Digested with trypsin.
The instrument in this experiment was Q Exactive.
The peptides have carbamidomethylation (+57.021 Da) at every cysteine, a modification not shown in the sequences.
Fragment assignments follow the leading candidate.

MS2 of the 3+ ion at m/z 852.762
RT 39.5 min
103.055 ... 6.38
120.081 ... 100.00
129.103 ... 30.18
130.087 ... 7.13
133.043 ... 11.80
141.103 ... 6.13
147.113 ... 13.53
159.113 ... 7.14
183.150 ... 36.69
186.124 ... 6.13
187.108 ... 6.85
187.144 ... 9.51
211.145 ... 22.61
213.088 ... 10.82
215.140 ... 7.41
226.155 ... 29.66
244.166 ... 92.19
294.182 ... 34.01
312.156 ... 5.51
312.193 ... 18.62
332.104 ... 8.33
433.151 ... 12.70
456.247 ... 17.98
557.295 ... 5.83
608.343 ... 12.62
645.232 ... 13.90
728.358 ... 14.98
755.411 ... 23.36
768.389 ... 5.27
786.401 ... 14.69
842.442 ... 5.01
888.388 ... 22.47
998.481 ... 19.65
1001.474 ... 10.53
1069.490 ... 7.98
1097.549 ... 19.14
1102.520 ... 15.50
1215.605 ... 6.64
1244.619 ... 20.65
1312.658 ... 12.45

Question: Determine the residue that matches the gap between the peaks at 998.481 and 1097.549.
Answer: Subtraction gives 99.068, which matches the residue mass of valine (V) (99.068).

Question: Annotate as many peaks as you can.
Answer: immonium F 120.081, y1-H2O 129.103, y1-NH3 130.087, immonium C(cam) 133.043, y1 147.113, a2 159.113, internal PL-CO 183.150, b2 187.108, internal LT-CO 187.144, internal PL 211.145, internal PD 213.088, internal LT 215.140, y2-H2O 226.155, y2 244.166, internal PLT-H2O 294.182, internal PDV 312.156, internal PLT 312.193, internal CGN 332.104, internal CGNT 433.151, y4 456.247, y5 557.295, internal PKAPDV 608.343, y7 728.358, b8-H2O 768.389, b8 786.401, y8 888.388, b10 998.481, y9 1001.474, b11 1097.549, y10 1102.520, y11 1215.605, b12 1244.619, y12 1312.658

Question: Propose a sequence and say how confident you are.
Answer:
  VSSESPKAPDVFPLTICGNTPDPK - 99%

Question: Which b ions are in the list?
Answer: b2, b8, b10, b11 and b12.

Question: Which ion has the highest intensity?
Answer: The peak at m/z 120.081 is the ion immonium F, which here means the immonium ion of phenylalanine.

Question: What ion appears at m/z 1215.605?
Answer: Ion y11 is the peak at m/z 1215.605: the last 11 residues (LTICGNTPDPK), charge 1+.